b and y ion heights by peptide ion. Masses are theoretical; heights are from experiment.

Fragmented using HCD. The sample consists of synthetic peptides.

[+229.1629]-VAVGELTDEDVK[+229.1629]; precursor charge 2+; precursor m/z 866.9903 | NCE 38
	329.239 76 "b1"
	376.276 56 "y1"
	400.276 100 "b2"
	475.344 94 "y2"
	499.344 43 "b3"
	556.366 18 "b4"
	590.371 15 "y3"
	685.408 38 "b5"
	719.414 35 "y4"
	798.492 15 "b6"
	834.441 13 "y5"
	899.540 6 "b7"
	935.488 16 "y6"
	1014.567 20 "b8"
	1048.572 9 "y7"
	1143.609 6 "b9"
	1177.615 4 "y8"
	1234.636 22 "y9"
	1258.636 26 "b10"
	1333.705 8 "y10"
	1357.705 4 "b11"
	1404.742 15 "y11"

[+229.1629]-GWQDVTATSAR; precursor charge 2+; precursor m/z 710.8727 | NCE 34
	175.119 82 "y1"
	246.156 11 "y2"
	287.192 44 "b1"
	333.188 10 "y3"
	434.236 8 "y4"
	473.271 27 "b2"
	505.273 10 "y5"
	601.330 18 "b3"
	606.321 15 "y6"
	705.389 83 "y7"
	716.357 100 "b4"
	815.425 20 "b5"
	820.416 13 "y8"
	916.473 14 "b6"
	948.474 13 "y9"
	987.510 12 "b7"
	1088.557 7 "b8"
	1134.554 7 "y10"
	1175.589 4 "b9"
	1246.627 7 "b10"

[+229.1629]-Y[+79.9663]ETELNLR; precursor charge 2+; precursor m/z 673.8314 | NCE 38
	175.119 100 "y1"
	288.203 26 "y2"
	402.246 19 "y3"
	473.200 20 "b1"
	515.330 49 "y4"
	602.242 20 "b2"
	644.373 9 "y5"
	703.290 16 "b3"
	745.420 17 "y6"
	832.333 60 "b4"
	874.463 11 "y7"
	945.417 22 "b5"
	1059.460 34 "b6"
	1172.544 14 "b7"

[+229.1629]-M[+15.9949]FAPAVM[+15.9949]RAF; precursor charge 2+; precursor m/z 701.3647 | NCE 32
	166.086 17 "y1"
	237.123 20 "y2"
	377.206 86 "b1"
	393.224 20 "y3"
	583.307 32 "b8(2+)"
	595.311 100 "b3"
	618.825 23 "b9(2+)"
	763.401 70 "b5"
	807.418 62 "y7"
	862.469 93 "b6"
	878.455 35 "y8"
	1009.505 13 "b7"
	1025.524 38 "y9"

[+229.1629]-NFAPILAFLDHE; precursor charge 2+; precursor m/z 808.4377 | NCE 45
	285.119 35 "y2"
	344.213 52 "b1"
	366.172 4 "y6(2+)"
	400.146 8 "y3"
	491.282 67 "b2"
	513.230 2 "y4"
	562.319 100 "b3"
	659.371 18 "b4"
	772.456 48 "b5"
	885.540 13 "b6"
	956.577 7 "b7"

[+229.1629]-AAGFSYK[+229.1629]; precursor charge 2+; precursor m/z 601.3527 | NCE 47
	301.207 100 "b1"
	372.244 60 "b2"
	376.276 89 "y1"
	429.266 76 "b3"
	539.339 38 "y2"
	576.334 42 "b4"
	626.371 31 "y3"
	663.366 20 "b5"
	773.440 7 "y4"
	830.461 11 "y5"
	901.498 7 "y6"

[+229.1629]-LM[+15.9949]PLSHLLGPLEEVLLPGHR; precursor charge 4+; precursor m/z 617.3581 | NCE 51
	175.119 69 "y1"
	185.103 1 "y3(2+)"
	233.630 16 "y4(2+)"
	290.172 1 "y5(2+)"
	312.178 10 "y2"
	343.254 31 "b1"
	369.199 25 "y3"
	462.762 88 "b6(2+)"
	466.252 100 "y4"
	490.290 45 "b2"
	519.304 31 "b7(2+)"
	575.846 7 "b8(2+)"
	579.336 18 "y5"
	587.342 2 "b3"
	604.357 15 "b9(2+)"
	692.420 17 "y6"
	700.427 24 "b4"
	709.426 1 "b11(2+)"
	787.459 42 "b5"
	791.489 3 "y7"
	924.517 11 "b6"
	1037.602 2 "b7"

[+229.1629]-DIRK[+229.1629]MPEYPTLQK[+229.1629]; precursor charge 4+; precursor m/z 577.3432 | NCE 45
	307.695 4 "b3(2+)"
	345.197 93 "b1"
	376.276 100 "y1"
	400.583 3 "b6(3+)"
	443.597 44 "b7(3+)"
	458.281 9 "b2"
	486.324 14 "b4(2+)"
	497.951 4 "b8(3+)"
	504.334 57 "y2"
	530.302 13 "b9(3+)"
	551.844 9 "b5(2+)"
	563.985 2 "b10(3+)"
	600.370 6 "b6(2+)"
	614.382 6 "b3"
	617.418 28 "y3"
	644.366 4 "b12(3+)"
	664.892 36 "b7(2+)"
	718.466 14 "y4"
	746.423 5 "b8(2+)"
	794.950 4 "b9(2+)"
	815.519 7 "y5"